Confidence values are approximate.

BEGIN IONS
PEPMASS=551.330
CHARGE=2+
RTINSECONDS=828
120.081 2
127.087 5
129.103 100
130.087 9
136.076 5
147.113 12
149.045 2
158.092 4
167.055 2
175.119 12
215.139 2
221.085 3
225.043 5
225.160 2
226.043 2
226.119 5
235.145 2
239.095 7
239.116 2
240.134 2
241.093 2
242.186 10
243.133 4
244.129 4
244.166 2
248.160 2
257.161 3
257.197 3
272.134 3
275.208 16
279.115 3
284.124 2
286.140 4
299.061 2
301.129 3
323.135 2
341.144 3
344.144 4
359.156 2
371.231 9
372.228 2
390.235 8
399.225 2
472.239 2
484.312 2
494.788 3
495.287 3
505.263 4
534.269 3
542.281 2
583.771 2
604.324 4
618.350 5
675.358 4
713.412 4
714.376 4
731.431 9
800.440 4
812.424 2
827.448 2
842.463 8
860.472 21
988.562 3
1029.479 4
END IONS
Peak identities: y1 = 147.113 | y2 = 275.208 | y3 = 390.235 | y4 = 505.263 | y5 = 618.350 | y6 = 731.431 | y7 = 860.472 | y8 = 988.562 | y8^2 = 494.788 | b2 = 242.186 | b3 = 371.231 | b4 = 484.312 | b7 = 827.448 | y1-H2O = 129.103 | y1-NH3 = 130.087 | y2-H2O = 257.197 | y3-H2O = 372.228 | y4-H2O^2 = 244.129 | y6-H2O = 713.412 | y7-H2O = 842.463 | b2-NH3 = 225.160 | int(LDD) = 344.144 | int(DDK) = 359.156 | int(LDDK) = 472.239 | y8^2+i = 495.287
Best candidate: LKELLDDKK
Reliability: almost certain
PTMs: none; Molecular formula: C49H88N12O16; Theoretical neutral mass: 1100.6441 Da; Cleavages seen: 8 of 8; Order not shown by the fragments: none

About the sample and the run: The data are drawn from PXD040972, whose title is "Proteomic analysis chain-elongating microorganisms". The sample: organism: Clostridium kluyveri-dominated enrichment culture; material: cell pellet; medium: mineral medium. Enzyme used for proteolysis: trypsin. The spectra come from Q Exactive, and fragmentation was by HCD.